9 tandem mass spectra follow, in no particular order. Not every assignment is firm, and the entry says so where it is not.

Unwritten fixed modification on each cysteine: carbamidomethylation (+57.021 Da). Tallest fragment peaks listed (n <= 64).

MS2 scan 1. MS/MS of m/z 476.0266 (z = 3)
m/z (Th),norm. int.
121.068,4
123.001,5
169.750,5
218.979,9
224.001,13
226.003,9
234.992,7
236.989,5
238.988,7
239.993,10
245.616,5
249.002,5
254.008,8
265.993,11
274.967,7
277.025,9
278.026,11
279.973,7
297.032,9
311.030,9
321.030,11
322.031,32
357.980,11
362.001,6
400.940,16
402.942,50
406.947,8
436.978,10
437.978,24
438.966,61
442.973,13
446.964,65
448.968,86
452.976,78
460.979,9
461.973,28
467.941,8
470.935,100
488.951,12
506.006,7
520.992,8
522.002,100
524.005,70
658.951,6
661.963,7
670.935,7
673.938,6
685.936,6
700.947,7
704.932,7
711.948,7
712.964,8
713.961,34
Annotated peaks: none
Possible identities: none found
Measured neutral mass: 1425.058 Da

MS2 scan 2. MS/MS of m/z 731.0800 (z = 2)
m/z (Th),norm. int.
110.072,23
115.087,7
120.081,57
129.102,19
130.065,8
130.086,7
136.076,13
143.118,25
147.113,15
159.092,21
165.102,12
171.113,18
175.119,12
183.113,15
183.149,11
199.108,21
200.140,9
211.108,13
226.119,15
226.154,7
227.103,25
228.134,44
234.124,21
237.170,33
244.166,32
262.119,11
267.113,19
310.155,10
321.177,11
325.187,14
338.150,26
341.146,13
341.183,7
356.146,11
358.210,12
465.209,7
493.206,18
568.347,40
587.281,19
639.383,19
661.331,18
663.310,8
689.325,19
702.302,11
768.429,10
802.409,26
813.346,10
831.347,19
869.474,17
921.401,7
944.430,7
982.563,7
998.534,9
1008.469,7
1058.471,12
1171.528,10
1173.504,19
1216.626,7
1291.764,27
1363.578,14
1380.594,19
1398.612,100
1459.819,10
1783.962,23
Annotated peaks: none
Possible identities: no reliable match
Measured neutral mass: 1460.145 Da

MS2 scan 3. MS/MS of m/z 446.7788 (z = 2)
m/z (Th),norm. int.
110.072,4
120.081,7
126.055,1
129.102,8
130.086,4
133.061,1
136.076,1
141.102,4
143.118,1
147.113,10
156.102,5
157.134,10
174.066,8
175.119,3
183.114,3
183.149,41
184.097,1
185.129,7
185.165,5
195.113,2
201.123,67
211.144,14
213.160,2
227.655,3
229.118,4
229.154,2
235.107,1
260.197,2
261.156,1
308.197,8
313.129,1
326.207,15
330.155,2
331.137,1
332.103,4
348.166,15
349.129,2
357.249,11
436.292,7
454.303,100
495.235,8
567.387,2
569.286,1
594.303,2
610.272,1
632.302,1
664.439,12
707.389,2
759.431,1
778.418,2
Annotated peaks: [(147.113, "y1 +K"), (260.197, "y2 +L"), (357.249, "y3 +P"), (454.303, "y4 +P"), (227.655, "y4++"), (567.387, "y5 +I"), (664.439, "y6 +P"), (229.118, "b2 +DI"), (129.102, "y1-H2O"), (130.086, "y1-NH3"), (436.292, "y4-H2O"), (201.123, "a2"), (183.149, "internal-IP-CO"), (195.113, "internal-PP"), (211.144, "internal-IP"), (308.197, "internal-PIP")]
Possible identities:
#1 DIPIPPLK | 95%
Modified residues: none; Monoisotopic mass: 891.5430 Da; Matched intensity: 70%; Measured neutral mass: 891.543 Da; Residues the ladder does not order: D1-I2

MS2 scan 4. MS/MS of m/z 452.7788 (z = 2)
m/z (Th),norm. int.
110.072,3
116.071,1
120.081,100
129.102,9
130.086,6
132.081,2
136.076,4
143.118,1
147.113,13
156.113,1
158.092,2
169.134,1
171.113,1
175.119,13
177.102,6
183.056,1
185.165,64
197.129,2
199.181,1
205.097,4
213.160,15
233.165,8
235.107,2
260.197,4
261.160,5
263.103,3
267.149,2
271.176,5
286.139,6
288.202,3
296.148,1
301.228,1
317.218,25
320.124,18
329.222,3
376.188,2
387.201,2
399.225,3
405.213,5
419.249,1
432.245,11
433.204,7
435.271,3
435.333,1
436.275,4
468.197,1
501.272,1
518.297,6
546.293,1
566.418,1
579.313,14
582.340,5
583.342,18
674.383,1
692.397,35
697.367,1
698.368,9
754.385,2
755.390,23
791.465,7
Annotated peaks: none
Possible identities: none found
Measured neutral mass: 903.543 Da

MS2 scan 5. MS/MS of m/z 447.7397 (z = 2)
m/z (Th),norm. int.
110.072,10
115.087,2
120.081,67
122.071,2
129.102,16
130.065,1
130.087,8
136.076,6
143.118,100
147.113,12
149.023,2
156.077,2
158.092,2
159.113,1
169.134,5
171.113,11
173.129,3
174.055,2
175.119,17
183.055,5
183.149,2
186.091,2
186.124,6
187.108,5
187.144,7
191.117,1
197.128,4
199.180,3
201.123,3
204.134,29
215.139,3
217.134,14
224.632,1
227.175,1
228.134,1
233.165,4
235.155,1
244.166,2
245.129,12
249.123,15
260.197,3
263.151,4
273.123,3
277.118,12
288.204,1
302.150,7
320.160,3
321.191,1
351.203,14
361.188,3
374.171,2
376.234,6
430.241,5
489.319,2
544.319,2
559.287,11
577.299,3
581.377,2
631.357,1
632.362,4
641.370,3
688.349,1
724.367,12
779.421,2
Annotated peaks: [(147.113, "y1 +K"), (204.134, "y2 +G"), (351.203, "y3 +F"), (224.632, "y4++ +P"), (577.299, "y5 +E"), (724.367, "y6 +F"), (171.113, "b2 +GI"), (129.102, "y1-H2O"), (130.087, "y1-NH3"), (186.124, "y2-H2O"), (187.108, "y2-NH3"), (559.287, "y5-H2O"), (143.118, "a2"), (217.134, "internal-PF-CO"), (245.129, "internal-PF"), (249.123, "internal-FE-CO"), (277.118, "internal-FE"), (302.150, "internal-PFG"), (374.171, "internal-FEP"), (120.081, "imm. F")]
Possible identities:
#1 GIFEPFGK | 95%
Modified residues: none; Monoisotopic mass: 893.4647 Da; Matched intensity: 71%; Measured neutral mass: 893.465 Da; Residues the ladder does not order: G1-I2

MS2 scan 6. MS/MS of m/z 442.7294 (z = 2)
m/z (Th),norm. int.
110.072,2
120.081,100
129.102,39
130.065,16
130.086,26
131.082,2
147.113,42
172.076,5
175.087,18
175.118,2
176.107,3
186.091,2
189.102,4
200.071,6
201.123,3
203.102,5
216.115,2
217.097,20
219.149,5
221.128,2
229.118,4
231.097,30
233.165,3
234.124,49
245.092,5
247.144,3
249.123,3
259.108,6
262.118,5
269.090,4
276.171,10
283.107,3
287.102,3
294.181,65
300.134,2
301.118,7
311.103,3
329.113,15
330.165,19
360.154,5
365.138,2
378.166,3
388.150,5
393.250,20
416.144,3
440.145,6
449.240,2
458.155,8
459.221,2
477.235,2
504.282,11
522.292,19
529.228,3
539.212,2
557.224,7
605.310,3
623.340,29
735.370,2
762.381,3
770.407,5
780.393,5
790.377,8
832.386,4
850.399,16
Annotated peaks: [(147.113, "y1 +K"), (294.181, "y2 +F"), (393.250, "y3 +V"), (522.292, "y4 +E"), (623.340, "y5 +T"), (770.407, "y6 +F"), (262.118, "b2 +NF"), (129.102, "y1-H2O"), (130.086, "y1-NH3"), (276.171, "y2-H2O"), (504.282, "y4-H2O"), (245.092, "b2-NH3"), (234.124, "a2"), (201.123, "internal-EV-CO"), (203.102, "internal-TE-CO"), (219.149, "internal-VF-CO"), (221.128, "internal-FT-CO"), (229.118, "internal-EV"), (231.097, "internal-TE"), (247.144, "internal-VF"), (249.123, "internal-FT"), (330.165, "internal-TEV"), (360.154, "internal-FTE-H2O"), (378.166, "internal-FTE"), (477.235, "internal-FTEV"), (120.081, "imm. F")]
Possible identities:
#1 NFTEVFK | 98%
Modified residues: none; Monoisotopic mass: 883.4440 Da; Matched intensity: 71%; Measured neutral mass: 883.444 Da; Residues the ladder does not order: none

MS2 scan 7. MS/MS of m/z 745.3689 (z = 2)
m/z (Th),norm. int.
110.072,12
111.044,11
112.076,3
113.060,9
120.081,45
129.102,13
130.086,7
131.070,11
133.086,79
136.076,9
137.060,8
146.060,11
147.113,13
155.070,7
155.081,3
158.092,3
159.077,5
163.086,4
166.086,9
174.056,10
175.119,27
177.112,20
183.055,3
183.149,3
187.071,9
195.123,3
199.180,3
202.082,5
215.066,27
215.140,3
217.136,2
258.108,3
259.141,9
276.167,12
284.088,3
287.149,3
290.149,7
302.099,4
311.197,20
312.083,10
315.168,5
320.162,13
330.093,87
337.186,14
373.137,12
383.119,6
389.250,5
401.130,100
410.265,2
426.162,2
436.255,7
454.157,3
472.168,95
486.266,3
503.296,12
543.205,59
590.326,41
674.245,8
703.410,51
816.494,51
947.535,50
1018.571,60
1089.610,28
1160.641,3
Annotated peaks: none
Possible identities: unassigned
Measured neutral mass: 1488.723 Da

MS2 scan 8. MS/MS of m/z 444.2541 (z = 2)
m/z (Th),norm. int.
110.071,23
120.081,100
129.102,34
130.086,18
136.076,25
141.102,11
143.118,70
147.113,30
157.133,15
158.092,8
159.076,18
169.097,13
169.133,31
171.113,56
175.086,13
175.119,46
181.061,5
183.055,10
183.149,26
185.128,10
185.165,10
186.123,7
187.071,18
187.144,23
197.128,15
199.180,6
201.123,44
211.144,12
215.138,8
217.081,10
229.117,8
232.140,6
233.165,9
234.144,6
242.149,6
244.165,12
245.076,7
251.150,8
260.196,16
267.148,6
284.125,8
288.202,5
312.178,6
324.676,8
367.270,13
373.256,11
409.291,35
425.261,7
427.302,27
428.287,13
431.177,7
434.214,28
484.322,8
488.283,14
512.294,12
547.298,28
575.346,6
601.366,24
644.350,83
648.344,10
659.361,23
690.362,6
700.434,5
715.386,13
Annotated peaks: none
Possible identities: unknown
Measured neutral mass: 886.494 Da

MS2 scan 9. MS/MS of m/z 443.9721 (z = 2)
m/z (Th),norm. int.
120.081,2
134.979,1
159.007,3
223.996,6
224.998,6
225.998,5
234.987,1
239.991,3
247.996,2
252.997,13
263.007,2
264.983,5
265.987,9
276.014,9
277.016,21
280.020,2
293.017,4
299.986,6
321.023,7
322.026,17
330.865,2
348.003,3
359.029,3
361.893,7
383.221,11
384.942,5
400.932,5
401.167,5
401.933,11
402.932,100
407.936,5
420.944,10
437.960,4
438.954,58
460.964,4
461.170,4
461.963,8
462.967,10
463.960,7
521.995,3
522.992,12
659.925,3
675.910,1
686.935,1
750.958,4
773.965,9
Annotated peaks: none
Possible identities: no confident match
Measured neutral mass: 885.930 Da

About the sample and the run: The study's record names Spodoptera frugiperda and Trichoplusia ni. The digestion used trypsin. Fragment peaks have been charge-reduced to 1+ wherever their charge could be determined.